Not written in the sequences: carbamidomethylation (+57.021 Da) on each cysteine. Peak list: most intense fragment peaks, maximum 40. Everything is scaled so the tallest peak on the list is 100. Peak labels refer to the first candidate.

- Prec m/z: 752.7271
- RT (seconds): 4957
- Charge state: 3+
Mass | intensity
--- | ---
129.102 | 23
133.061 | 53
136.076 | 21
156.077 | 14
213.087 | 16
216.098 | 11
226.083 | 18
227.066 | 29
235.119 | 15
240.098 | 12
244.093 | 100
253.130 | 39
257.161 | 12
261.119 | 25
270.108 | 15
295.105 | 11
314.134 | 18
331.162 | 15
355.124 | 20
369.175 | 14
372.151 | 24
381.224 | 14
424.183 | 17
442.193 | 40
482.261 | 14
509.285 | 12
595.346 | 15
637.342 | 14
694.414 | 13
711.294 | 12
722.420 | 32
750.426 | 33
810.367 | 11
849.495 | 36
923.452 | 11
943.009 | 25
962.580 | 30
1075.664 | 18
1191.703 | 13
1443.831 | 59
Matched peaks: 244.09 [b2]; 1443.83 [y13]; 442.19 [internal QPDT]; 253.13 [y2]; 849.50 [y7]; 750.43 [y6]; 722.42 [y13^2]; 962.58 [y8]; 227.07 [b2-NH3]; 943.01 [y17^2]; 372.15 [b3]; 355.12 [b3-NH3]; 314.13 [internal PDT]; 226.08 [b2-H2O]; 1075.66 [y9]; 213.09 [internal PD]; 270.11 [internal PGD]; 595.35 [internal PGDVII]; 235.12 [y2-H2O]; 156.08 [y1]; 637.34 [y5]; 482.26 [internal PGDVI]; 369.18 [internal PGDV]; 381.22 [y3]; 509.29 [y4]; 257.16 [internal QK]; 216.10 [a2]
Assignment: DQQPDTQPGDVIIVLQQKPH
How sure: 99%
Modified residues: none
Monoisotopic mass: 2255.1546 Da
Precursor error: +2.2 ppm
Intensity explained: 74%
Cleavages seen: 12 of 19
Species: Trichoplusia ni
Neutral mass: 2255.159 Da

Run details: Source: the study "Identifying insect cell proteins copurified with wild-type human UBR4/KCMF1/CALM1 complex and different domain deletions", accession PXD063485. The sample under study is from Trichoplusia ni. Sample details: strain: High Five cells; material: purified recombinant human UBR4/KCMF1/CALM1 complex with copurified insect proteins; extract: HisTrap affinity and size-exclusion purification. The protease here was Asp-N. Instrument: Orbitrap Exploris 480; fragmentation: HCD.